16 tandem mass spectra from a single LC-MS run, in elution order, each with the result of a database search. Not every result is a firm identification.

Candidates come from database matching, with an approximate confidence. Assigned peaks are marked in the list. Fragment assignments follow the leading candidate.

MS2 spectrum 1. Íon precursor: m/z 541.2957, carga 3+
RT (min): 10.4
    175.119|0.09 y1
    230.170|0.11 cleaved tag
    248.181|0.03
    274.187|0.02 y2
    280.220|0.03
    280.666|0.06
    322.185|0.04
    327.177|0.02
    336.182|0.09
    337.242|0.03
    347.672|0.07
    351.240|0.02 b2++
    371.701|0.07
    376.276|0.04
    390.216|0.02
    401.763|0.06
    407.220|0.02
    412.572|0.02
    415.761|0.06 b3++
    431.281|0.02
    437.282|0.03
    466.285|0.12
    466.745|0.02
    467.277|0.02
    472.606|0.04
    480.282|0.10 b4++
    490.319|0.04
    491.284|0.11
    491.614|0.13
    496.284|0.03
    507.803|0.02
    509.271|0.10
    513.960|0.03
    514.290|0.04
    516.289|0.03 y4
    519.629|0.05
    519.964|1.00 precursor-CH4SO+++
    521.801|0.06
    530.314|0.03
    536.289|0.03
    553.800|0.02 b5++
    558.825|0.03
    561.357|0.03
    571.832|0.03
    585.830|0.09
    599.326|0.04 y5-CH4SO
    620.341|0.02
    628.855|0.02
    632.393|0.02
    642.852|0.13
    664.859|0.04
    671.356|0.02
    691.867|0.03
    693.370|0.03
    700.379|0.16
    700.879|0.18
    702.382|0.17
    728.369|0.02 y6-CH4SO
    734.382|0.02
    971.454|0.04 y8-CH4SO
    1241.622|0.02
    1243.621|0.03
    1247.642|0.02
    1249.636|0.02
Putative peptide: [TMT6plex]-K[TMT6plex]NEEM[Oxidation]QNVR [90%]
Error: -0.4 ppm
Observed mass: 1620.865 Da

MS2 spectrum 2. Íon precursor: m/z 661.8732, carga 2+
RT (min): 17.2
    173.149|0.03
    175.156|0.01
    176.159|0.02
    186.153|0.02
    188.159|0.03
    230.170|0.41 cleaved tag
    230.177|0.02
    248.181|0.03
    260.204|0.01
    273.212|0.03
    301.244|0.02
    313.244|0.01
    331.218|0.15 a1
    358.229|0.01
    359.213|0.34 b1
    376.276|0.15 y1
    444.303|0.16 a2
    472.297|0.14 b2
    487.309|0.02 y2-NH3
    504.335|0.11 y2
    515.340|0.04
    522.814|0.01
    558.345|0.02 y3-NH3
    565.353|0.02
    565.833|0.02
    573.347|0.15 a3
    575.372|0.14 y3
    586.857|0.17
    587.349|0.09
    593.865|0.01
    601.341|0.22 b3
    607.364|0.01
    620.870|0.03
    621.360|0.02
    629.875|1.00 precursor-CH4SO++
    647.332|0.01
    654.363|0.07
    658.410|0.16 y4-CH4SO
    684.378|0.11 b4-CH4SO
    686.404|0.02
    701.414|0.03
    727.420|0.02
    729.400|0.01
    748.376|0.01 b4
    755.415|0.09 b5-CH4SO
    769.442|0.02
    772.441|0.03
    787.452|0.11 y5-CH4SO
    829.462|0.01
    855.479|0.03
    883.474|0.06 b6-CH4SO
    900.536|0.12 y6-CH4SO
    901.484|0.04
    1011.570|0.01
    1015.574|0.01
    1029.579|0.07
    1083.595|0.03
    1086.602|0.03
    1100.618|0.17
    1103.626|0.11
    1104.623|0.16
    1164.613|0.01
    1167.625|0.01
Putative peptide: [TMT6plex]-EIEM[Oxidation]AQK[TMT6plex] [99%]
Error: +0.1 ppm
Observed mass: 1321.732 Da

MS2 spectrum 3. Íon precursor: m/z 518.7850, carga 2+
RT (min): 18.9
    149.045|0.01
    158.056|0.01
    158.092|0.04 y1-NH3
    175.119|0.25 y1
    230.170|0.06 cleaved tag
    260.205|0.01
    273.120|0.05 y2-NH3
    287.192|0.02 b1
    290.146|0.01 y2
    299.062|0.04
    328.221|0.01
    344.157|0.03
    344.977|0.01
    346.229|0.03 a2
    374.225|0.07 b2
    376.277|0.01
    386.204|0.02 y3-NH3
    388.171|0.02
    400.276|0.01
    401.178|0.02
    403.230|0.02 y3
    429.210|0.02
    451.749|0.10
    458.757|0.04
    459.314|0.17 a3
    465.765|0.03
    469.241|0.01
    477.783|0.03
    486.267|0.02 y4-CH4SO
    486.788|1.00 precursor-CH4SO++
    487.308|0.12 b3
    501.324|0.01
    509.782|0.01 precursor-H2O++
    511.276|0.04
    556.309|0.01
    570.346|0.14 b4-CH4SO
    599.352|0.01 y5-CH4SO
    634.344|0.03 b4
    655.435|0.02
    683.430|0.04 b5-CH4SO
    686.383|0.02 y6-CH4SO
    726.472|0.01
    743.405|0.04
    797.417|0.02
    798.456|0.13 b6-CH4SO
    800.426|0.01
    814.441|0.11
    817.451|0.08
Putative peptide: [TMT6plex]-GSIM[Oxidation]LDR [99%]
Error: -3.0 ppm
Observed mass: 1035.555 Da

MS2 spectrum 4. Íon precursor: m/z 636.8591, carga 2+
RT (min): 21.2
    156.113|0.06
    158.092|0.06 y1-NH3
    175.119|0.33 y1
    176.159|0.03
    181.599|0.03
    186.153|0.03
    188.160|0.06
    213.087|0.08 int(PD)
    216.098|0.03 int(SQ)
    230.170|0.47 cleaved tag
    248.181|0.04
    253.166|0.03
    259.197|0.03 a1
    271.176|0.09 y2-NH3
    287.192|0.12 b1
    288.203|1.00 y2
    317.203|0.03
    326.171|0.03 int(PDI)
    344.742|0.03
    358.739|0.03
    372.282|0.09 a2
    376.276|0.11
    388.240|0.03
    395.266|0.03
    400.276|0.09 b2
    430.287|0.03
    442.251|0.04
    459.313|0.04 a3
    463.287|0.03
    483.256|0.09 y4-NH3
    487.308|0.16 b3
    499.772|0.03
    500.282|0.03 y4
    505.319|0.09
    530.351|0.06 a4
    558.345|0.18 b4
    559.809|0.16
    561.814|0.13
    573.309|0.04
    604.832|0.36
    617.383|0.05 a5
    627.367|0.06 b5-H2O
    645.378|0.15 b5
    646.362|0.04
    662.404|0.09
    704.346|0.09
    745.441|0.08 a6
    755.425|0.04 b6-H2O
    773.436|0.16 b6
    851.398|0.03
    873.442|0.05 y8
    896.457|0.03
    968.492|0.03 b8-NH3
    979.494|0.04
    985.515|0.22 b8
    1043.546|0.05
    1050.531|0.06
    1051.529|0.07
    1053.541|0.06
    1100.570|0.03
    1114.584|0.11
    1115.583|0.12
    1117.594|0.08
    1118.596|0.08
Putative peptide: [TMT6plex]-GLSASQPDIR [99%]
Error: -0.0 ppm
Observed mass: 1271.704 Da

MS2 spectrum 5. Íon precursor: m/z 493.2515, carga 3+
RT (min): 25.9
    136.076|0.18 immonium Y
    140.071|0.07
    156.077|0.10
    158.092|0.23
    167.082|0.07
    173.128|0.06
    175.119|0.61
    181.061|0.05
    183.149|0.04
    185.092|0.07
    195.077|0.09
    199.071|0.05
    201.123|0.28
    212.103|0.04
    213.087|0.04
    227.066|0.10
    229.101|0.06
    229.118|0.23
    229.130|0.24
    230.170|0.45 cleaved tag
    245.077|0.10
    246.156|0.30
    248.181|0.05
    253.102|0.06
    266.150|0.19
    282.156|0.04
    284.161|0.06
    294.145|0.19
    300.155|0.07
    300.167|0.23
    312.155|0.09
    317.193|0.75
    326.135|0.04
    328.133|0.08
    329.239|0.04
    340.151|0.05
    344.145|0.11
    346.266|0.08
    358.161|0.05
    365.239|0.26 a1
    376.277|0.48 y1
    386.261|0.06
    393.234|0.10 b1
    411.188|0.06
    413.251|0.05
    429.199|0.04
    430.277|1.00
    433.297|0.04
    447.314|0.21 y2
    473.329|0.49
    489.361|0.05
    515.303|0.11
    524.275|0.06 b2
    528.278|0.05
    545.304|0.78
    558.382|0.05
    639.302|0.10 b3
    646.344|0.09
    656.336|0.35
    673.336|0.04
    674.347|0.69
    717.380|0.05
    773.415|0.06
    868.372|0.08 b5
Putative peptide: [TMT6plex]-YMDNDYAK[TMT6plex] [90%]
Error: +0.1 ppm
Observed mass: 1476.733 Da

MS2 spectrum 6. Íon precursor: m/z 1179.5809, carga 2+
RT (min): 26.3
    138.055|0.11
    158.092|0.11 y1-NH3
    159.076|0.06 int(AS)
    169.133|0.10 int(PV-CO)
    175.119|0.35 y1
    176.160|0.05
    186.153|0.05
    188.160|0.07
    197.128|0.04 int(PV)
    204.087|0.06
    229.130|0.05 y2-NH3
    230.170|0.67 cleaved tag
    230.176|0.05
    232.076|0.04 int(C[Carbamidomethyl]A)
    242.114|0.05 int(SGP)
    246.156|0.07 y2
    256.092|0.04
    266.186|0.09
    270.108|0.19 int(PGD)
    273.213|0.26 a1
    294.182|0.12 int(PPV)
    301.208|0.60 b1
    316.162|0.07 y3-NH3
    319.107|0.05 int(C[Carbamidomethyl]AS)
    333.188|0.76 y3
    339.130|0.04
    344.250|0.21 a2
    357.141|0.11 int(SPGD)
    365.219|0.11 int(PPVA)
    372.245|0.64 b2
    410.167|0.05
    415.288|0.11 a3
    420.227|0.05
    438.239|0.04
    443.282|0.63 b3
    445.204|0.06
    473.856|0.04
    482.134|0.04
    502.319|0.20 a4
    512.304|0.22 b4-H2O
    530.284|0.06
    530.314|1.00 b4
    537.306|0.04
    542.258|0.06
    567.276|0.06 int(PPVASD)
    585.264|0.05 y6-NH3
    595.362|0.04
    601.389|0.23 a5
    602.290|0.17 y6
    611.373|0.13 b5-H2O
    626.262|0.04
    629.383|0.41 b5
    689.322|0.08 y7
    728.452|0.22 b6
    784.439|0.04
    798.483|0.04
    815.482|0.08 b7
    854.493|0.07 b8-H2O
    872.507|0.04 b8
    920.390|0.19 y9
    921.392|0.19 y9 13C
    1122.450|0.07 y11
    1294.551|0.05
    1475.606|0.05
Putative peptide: [TMT6plex]-AAASVVSGPPVASDC[Carbamidomethyl]ASPGDSAR [99%]
Error: -0.5 ppm
Observed mass: 2357.147 Da

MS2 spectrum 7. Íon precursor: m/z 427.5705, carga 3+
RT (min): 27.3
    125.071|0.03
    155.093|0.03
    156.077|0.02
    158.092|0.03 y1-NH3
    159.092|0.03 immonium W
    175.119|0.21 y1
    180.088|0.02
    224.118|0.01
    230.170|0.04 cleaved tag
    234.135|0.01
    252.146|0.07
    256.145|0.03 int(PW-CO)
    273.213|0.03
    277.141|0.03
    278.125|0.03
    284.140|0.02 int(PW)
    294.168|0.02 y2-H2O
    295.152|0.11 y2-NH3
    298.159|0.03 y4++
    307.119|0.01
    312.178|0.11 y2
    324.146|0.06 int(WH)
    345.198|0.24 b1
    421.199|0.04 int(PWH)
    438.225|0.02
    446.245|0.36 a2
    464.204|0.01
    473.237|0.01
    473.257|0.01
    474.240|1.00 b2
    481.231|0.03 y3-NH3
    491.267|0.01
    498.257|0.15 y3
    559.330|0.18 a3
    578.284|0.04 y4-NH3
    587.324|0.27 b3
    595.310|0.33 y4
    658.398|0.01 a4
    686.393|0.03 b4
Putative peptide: [TMT6plex]-DEIVPWHR [99%]
Error: +1.6 ppm
Observed mass: 1279.690 Da

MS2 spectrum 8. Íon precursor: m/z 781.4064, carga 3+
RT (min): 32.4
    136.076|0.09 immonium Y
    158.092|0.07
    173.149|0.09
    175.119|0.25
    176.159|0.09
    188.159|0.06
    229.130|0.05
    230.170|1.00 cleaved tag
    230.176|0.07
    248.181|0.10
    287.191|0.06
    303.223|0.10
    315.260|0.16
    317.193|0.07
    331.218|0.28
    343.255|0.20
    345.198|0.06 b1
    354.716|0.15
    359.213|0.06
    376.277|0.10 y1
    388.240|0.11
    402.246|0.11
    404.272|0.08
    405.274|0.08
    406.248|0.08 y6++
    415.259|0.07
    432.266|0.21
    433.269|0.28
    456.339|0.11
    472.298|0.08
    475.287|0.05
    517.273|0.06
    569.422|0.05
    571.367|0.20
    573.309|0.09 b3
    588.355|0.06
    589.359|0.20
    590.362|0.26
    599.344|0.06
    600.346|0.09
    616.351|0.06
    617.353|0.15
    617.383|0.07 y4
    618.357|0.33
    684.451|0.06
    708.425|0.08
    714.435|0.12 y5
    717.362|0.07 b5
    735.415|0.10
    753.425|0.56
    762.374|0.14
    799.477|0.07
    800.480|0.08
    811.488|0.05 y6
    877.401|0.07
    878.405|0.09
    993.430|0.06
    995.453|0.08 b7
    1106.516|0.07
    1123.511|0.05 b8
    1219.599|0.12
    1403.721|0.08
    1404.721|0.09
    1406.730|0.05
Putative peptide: [TMT6plex]-DLDGSYDQLTGHPPGPSK[TMT6plex] [90%]
Error: +0.8 ppm
Observed mass: 2341.197 Da

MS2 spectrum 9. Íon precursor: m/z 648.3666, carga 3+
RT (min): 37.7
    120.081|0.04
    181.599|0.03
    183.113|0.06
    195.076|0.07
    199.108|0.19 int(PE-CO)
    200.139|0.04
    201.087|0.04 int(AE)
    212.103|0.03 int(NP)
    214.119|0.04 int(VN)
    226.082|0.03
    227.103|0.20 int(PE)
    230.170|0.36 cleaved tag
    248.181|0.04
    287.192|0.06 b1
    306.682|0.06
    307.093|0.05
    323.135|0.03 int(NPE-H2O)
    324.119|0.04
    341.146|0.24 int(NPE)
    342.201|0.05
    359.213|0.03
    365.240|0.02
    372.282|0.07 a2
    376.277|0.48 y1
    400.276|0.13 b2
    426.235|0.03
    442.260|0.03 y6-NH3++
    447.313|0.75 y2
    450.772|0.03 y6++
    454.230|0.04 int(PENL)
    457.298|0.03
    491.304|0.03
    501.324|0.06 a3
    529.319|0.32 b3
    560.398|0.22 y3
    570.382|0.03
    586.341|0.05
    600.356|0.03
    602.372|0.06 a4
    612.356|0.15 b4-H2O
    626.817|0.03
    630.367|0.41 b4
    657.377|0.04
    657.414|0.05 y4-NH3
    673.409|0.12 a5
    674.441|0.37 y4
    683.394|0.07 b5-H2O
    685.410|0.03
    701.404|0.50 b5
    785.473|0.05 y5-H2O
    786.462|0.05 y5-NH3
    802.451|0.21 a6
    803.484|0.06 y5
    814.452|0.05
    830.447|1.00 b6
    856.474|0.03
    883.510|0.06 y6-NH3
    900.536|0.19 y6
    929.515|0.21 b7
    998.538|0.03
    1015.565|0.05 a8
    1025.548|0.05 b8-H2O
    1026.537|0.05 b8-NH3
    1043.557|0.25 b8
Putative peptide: [TMT6plex]-GLETAEVNPENLAK[TMT6plex] [99%]
Error: +0.1 ppm
Observed mass: 1942.078 Da

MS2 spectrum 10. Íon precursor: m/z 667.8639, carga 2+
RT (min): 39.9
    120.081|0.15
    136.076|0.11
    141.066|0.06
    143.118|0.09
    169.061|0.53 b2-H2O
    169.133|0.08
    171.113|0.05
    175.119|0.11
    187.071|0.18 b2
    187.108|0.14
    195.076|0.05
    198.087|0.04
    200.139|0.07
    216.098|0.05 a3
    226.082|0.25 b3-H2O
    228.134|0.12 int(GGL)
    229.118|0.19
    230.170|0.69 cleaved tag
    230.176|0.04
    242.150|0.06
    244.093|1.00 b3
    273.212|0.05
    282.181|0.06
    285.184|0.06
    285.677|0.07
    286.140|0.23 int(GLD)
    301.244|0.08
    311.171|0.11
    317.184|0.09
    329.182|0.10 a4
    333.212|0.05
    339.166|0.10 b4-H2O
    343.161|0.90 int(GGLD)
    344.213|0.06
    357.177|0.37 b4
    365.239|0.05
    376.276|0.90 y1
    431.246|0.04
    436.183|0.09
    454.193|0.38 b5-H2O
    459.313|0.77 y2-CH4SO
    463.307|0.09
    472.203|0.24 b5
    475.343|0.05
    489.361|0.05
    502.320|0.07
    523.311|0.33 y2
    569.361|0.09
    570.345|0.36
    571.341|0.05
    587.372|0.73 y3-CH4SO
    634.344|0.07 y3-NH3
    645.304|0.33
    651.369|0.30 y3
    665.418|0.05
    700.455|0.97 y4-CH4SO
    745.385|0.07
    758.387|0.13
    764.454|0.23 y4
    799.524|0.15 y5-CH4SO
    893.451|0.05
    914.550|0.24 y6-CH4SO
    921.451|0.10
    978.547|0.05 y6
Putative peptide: [Acetyl]-SGGLDVLQM[Oxidation]K[TMT6plex] [99%]
Error: +1.4 ppm
Observed mass: 1333.713 Da

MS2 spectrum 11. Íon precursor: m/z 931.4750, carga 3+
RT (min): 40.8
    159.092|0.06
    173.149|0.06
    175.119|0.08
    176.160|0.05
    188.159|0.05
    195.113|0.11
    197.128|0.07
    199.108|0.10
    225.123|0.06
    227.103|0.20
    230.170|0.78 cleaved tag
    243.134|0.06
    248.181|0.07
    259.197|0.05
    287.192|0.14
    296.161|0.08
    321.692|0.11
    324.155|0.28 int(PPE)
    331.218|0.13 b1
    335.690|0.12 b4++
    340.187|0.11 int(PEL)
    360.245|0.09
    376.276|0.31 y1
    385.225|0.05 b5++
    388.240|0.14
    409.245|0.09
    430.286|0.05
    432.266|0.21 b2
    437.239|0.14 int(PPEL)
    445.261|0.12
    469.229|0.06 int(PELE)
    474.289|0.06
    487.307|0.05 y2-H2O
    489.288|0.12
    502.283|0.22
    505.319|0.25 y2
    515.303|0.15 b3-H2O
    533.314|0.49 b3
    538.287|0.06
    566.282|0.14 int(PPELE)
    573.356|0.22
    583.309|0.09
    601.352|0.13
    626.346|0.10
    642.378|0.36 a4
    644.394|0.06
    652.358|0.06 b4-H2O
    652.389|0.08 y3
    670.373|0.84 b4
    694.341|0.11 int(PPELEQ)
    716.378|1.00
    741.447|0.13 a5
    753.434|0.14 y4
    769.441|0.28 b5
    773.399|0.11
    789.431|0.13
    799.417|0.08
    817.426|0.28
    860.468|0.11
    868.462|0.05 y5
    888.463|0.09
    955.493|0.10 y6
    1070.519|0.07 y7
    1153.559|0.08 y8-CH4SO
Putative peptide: [TMT6plex]-TTTHVPPELEQIM[Oxidation]DSDTFEK[TMT6plex] [99%]
Error: +1.4 ppm
Observed mass: 2791.403 Da

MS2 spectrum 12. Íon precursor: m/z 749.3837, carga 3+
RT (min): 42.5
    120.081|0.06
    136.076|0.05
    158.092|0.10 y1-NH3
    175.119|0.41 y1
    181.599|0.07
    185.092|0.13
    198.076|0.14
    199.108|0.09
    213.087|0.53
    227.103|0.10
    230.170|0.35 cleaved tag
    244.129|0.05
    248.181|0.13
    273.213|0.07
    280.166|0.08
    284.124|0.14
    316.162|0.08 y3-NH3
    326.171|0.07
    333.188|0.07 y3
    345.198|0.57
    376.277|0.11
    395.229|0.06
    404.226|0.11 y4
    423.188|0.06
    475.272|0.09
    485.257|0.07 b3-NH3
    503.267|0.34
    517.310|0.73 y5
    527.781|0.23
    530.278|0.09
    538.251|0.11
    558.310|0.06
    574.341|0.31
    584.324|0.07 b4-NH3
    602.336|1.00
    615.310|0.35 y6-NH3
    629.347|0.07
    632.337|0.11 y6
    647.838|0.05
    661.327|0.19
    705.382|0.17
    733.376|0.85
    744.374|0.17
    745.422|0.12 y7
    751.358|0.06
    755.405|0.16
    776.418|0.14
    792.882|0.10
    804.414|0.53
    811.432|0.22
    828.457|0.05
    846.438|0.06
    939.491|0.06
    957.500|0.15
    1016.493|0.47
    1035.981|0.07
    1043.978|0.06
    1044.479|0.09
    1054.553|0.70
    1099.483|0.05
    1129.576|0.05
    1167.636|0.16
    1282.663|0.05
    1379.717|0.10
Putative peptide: [TMT6plex]-NGTVM[Oxidation]APDLPEMLDLAGTR [55%]; [TMT6plex]-NGTVMAPDLPEM[Oxidation]LDLAGTR [35%]
Same sequence; the site is what is uncertain.
Observed mass: 2245.129 Da

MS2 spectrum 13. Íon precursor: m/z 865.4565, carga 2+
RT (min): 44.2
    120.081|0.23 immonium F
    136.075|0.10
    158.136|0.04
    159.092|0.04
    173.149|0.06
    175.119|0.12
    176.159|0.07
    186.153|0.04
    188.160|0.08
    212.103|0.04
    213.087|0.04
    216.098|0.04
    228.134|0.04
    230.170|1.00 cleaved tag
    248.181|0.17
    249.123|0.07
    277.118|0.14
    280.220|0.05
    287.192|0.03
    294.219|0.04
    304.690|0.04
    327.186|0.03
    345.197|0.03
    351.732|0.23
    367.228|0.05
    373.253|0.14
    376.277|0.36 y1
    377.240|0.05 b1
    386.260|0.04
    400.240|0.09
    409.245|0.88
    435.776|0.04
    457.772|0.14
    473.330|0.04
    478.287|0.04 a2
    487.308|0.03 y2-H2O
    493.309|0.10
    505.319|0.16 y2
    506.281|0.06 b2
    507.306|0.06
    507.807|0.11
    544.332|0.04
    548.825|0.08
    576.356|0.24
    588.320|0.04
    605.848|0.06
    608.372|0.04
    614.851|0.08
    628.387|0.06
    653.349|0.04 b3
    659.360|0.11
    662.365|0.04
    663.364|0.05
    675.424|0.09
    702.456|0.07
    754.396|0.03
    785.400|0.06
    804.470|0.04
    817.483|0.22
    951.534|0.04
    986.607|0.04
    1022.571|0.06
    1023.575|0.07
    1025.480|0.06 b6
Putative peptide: [TMT6plex]-FEFEQDLSEK[TMT6plex] [98%]
Error: +0.5 ppm
Observed mass: 1728.898 Da

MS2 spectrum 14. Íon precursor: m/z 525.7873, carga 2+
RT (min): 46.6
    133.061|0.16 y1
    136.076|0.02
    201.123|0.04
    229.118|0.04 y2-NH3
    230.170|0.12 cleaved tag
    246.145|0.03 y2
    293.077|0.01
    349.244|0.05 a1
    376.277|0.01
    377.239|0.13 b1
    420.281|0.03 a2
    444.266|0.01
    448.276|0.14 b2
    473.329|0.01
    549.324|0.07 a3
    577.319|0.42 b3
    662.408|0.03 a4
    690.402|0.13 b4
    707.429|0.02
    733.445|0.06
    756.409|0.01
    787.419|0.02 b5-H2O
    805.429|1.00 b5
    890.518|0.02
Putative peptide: [TMT6plex]-FAELDIN [99%]
Error: +0.4 ppm
Observed mass: 1049.560 Da

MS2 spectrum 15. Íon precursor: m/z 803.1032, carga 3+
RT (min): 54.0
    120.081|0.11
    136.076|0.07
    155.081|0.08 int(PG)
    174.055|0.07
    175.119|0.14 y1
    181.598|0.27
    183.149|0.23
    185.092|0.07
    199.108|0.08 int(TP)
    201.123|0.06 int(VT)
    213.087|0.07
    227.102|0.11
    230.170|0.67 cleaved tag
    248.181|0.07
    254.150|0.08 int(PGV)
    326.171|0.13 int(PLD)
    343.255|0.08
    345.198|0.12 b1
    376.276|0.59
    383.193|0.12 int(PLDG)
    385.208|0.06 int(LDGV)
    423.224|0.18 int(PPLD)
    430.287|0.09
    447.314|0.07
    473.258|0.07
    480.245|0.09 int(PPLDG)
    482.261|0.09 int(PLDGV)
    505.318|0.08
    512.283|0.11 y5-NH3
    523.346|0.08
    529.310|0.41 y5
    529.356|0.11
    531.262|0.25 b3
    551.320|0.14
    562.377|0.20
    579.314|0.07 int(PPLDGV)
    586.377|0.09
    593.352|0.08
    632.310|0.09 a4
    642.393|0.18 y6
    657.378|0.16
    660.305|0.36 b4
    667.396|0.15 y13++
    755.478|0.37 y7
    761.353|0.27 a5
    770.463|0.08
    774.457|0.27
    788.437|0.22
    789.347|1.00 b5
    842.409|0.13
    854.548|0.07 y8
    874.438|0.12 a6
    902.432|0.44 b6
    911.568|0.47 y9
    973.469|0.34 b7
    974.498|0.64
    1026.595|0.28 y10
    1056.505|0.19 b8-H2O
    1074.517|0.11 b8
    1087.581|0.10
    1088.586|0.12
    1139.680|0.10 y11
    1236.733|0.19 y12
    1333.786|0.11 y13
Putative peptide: [TMT6plex]-DGEEELATPPLDGVILPGVTR [99%]
Error: +1.4 ppm
Observed mass: 2406.288 Da

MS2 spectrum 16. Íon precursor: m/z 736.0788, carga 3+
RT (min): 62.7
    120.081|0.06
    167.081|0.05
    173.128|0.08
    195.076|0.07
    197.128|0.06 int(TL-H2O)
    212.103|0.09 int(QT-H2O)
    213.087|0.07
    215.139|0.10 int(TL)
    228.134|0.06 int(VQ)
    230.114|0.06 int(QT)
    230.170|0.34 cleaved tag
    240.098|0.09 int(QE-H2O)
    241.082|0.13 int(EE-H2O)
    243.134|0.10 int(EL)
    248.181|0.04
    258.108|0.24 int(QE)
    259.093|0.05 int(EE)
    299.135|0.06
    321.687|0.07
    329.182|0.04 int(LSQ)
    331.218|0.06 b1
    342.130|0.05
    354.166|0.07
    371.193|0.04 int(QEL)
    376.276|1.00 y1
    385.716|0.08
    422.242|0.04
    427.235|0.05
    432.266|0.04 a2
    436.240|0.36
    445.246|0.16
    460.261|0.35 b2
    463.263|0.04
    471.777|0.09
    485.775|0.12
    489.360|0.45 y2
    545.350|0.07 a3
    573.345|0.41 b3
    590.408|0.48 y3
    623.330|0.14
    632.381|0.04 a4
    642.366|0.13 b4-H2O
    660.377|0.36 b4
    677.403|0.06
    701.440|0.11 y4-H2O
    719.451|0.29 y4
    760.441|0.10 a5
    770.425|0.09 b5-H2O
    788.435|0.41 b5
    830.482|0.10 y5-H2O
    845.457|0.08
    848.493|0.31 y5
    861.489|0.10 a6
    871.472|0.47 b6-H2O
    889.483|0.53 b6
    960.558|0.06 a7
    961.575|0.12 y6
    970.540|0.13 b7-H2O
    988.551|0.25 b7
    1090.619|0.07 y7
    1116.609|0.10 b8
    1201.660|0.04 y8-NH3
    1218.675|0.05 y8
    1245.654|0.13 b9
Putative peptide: [TMT6plex]-TELSQTVQELEETLK[TMT6plex] [99%]
Error: -0.0 ppm
Observed mass: 2205.215 Da

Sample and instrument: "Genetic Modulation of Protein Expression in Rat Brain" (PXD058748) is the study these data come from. The sample was obtained from Rattus norvegicus. Recorded for this sample: material: whole brain. Digestion protease: trypsin. Recorded with HCD fragmentation (instrument: Orbitrap Fusion).